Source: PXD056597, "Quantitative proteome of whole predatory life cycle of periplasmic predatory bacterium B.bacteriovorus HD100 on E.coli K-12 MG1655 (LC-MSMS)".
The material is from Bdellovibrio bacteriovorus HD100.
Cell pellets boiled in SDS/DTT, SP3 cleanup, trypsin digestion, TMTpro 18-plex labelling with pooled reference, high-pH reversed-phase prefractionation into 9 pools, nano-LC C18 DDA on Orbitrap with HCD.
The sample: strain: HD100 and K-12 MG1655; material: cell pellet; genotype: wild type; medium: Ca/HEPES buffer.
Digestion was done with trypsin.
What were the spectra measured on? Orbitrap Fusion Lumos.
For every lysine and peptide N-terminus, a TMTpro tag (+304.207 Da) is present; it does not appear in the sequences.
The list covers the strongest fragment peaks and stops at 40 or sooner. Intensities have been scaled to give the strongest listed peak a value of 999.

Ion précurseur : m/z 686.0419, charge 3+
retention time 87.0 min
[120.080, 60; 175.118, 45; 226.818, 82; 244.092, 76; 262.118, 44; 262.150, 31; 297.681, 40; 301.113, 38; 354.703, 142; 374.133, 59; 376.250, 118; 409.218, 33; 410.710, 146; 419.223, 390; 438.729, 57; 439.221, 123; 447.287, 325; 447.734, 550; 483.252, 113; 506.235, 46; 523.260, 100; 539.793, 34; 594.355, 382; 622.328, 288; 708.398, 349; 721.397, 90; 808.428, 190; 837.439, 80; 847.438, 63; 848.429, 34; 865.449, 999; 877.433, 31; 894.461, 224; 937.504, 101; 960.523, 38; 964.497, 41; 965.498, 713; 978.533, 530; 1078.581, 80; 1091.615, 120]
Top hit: AAFNEGAILGSVVNFSR
Probability correct: 99%
Competing matches: none
Elemental formula: C86[13C]7H147N23[15N]2O27; Calculated mass: 2055.1074 Da; Share of listed intensity explained: 75%; Backbone bonds with an ion: 16 of 16; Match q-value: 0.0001; Protein match: Probable cytosol aminopeptidase (pepA, Q6MH10); Residues: 169-185; Measured neutral mass: 2055.104 Da
Explained peaks: 175.12 -> y1, 262.15 -> y2, 409.22 -> y3, 523.26 -> y4, 622.33 -> y5, 721.40 -> y6, 808.43 -> y7, 865.45 -> y8, 978.53 -> y9, 1091.62 -> y10, 376.25 -> b1, 447.29 -> b2, 594.36 -> b3, 708.40 -> b4, 837.44 -> b5, 894.46 -> b6, 965.50 -> b7, 1078.58 -> b8, 506.24 -> y4-NH3, 847.44 -> y8-H2O, 848.43 -> y8-NH3, 960.52 -> y9-H2O, 877.43 -> b6-NH3, 937.50 -> a7, 244.09 -> internal NE, 262.12 -> internal FN, 301.11 -> internal NEG, 120.08 -> immonium F